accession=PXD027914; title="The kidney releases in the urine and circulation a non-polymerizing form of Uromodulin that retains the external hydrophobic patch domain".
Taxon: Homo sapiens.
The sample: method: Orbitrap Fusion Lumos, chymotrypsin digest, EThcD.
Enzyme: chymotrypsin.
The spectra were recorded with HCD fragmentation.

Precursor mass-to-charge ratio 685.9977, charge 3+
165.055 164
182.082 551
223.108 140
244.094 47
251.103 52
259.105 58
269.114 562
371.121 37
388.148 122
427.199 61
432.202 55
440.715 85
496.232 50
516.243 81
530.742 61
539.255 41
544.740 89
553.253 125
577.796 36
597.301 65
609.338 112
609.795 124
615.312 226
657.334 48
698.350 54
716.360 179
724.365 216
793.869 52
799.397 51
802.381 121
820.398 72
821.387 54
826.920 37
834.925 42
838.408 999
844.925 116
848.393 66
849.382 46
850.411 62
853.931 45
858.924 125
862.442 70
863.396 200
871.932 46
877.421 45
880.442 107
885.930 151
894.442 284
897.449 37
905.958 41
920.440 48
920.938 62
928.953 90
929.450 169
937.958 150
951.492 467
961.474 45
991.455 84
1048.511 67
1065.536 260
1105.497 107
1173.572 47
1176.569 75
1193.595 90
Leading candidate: SGNEKVTM[Oxidation]QNLNDRLASY - confident
PTMs: oxidation on M8
Calculated mass: 2054.9691 Da
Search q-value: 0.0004
Measured neutral mass: 2054.971 Da
Fragment matches: [(838.408, "y7"), (269.114, "y2"), (182.082, "y1"), (951.492, "y8"), (894.442, "b16^2+"), (1065.536, "y9"), (615.312, "b6"), (724.365, "y6"), (863.396, "b8"), (716.360, "b7"), (929.450, "b17-17^2+"), (885.930, "b16-17^2+"), (937.958, "b17^2+"), (553.253, "b10^2+"), (858.924, "b15^2+"), (609.795, "b11^2+"), (388.148, "b4"), (802.381, "b14^2+"), (609.338, "y5"), (1105.497, "b10"), (928.953, "b17-18^2+"), (1193.595, "y10"), (544.740, "b10-17^2+"), (991.455, "b9"), (516.243, "b5"), (1176.569, "y10-17"), (820.398, "y7-18"), (1048.511, "y9-17"), (597.301, "y10^2+"), (850.411, "b15-17^2+"), (259.105, "b3"), (432.202, "b8^2+"), (821.387, "y7-17"), (698.350, "b7-18"), (793.869, "b14-17^2+"), (251.103, "y2-18"), (799.397, "b8-64"), (496.232, "b9^2+"), (244.094, "NE internal"), (834.925, "y14^2+"), (371.121, "b4-17")]